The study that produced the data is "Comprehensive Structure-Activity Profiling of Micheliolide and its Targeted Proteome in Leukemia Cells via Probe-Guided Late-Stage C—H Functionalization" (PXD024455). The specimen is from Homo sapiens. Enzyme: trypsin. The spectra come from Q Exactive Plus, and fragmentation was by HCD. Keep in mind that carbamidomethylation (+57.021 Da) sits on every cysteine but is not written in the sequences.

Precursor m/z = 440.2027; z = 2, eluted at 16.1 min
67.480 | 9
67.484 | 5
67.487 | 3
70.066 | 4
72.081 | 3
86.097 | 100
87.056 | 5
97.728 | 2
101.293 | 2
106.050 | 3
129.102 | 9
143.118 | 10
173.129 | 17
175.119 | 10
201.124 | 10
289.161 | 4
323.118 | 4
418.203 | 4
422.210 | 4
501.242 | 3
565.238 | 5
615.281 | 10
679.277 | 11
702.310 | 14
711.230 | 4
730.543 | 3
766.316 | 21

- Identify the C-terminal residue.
  The residue is arginine (R).

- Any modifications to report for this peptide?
  The answer is yes: oxidation on M4.

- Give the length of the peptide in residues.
  Residue count: 7.

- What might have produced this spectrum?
  LSNM[Oxidation]ENR [very strong, 99%]

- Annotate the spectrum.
  Imm-L/I 86.097
Imm-N 87.056
a2 173.129
y1 175.119
b2 201.124
y2 289.161
y3 418.203
y4-CH4SO 501.242
y4 565.238
y5-CH4SO 615.281
y5 679.277
y6-CH4SO 702.310
y6 766.316

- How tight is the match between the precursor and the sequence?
  The deviation from the calculated m/z of 440.2031 is -0.9 ppm.